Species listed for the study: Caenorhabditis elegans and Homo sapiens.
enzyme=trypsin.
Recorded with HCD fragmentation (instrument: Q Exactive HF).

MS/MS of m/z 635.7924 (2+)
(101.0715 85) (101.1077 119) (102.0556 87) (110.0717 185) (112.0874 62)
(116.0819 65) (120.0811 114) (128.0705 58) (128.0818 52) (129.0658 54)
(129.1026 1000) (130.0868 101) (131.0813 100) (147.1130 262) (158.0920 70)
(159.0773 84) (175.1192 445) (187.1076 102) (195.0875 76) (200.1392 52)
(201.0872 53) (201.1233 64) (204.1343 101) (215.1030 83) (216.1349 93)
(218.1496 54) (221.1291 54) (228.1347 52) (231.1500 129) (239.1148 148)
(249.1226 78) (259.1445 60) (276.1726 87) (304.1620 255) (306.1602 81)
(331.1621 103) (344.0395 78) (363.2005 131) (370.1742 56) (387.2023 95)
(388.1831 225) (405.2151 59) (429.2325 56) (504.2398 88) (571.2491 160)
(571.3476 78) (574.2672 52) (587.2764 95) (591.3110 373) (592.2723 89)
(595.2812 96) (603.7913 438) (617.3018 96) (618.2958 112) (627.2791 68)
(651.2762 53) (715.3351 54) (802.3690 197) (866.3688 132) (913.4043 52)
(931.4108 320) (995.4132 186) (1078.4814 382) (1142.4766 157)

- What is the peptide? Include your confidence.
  {"KFESQM[+15.9949]AEER": "99%"}

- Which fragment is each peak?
  175.1192 is y1, 304.1620 is y2, 504.2398 is y4, 651.2762 is y5, 866.3688 is y7, 995.4132 is y8, 1142.4766 is y9, 276.1726 is b2, 405.2151 is b3, 158.0920 is y1-NH3, 587.2764 is y5-CH4SO, 715.3351 is y6-CH4SO, 802.3690 is y7-CH4SO, 931.4108 is y8-CH4SO, 1078.4814 is y9-CH4SO, 259.1445 is b2-NH3, 387.2023 is b3-H2O, 388.1831 is b3-NH3, 101.1077 is a1, 603.7913 is precursor-CH4SO²⁺, 627.2791 is precursor-NH3²⁺, 101.0715 is Q immonium, 102.0556 is E immonium, 112.0874 is R-NH3 immonium, 120.0811 is F immonium

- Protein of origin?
  Myosin-11 (nmy-1, Q20641, Caenorhabditis elegans), residues 1449 to 1458.

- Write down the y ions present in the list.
  y1, y2, y4, y5, y7, y8 and y9.

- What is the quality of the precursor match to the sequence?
  The expected m/z is 635.7903, making the error +3.4 ppm.